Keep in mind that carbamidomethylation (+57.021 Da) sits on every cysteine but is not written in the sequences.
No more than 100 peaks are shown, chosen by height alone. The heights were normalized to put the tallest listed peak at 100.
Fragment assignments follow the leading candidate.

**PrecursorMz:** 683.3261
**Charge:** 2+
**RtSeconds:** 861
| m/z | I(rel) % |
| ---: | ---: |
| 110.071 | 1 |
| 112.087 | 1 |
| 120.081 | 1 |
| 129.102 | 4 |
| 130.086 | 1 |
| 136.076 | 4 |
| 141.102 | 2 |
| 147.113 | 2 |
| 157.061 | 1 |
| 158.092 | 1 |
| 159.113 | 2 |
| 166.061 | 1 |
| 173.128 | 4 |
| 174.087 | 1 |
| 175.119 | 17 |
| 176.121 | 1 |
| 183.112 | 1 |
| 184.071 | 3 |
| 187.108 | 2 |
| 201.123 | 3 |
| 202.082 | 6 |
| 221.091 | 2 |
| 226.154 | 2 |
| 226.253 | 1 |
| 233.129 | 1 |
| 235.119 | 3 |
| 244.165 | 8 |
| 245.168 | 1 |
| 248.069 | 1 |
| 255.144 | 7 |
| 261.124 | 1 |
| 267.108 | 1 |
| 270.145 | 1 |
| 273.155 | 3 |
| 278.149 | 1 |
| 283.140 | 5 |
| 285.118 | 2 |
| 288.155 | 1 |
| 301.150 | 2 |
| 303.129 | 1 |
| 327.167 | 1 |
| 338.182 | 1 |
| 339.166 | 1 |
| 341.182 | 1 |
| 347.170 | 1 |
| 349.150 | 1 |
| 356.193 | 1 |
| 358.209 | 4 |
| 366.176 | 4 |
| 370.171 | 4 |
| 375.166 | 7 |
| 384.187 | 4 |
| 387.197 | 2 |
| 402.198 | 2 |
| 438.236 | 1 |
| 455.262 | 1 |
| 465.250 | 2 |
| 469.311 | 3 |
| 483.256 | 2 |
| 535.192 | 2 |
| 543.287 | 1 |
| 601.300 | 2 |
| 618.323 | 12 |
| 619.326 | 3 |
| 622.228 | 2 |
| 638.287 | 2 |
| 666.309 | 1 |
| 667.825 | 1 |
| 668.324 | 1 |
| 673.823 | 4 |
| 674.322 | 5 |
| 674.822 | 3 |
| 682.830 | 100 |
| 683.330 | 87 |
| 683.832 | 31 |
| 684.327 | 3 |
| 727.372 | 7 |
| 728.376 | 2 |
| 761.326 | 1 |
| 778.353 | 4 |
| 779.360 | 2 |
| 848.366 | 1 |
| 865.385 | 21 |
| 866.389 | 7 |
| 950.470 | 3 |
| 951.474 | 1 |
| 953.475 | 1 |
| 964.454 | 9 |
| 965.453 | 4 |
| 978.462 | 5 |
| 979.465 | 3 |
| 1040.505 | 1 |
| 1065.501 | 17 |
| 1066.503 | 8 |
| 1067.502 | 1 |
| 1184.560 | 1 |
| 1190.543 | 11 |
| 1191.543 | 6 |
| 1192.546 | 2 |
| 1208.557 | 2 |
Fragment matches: y1 (147.113), y2 (244.165), y3 (358.209), y5 (618.323), y6 (778.353), y7 (865.385), y8 (964.454), y9 (1065.501), b3 (202.082), b4 (301.150), b5 (402.198), y1-H2O (129.102), y1-NH3 (130.086), y2-H2O (226.154), y3-NH3 (341.182), y5-NH3 (601.300), y6-NH3 (761.326), y7-NH3 (848.366), b3-H2O (184.071), b4-H2O (283.140), b5-H2O (384.187), b6-H2O (483.256), a3 (174.087), a4 (273.155), p-H2O^2 (674.322), p^2 (683.330), int SV-CO (159.113), int VT-CO (173.128), int VT-H2O (183.112), int SV (187.108), int VT (201.123), int PY-CO (233.129), int SC (248.069), int PY (261.124), int SVT-H2O (270.145), int SVT (288.155), int PYN (375.166), int CPYN (535.192), imm(Y) (136.076), y2 iso1 (245.168), y5 iso1 (619.326), p-H2O^2 iso1 (674.822), p^2 iso1 (683.832), y6 iso1 (779.360), y7 iso1 (866.389), y8 iso1 (965.453), y9 iso1 (1066.503), y9 iso2 (1067.502)
Peptide matches:
* GGSVTVSCPYNPK (99%)
Modifications: only the fixed ones
Monoisotopic mass: 1364.6395 Da
Mass error: -1.3 ppm
Backbone bonds with an ion: 9 of 12
Residues the ladder does not order: G1-S3, P9-Y10

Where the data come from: enzyme=trypsin. The measurements were made on Orbitrap Exploris 480.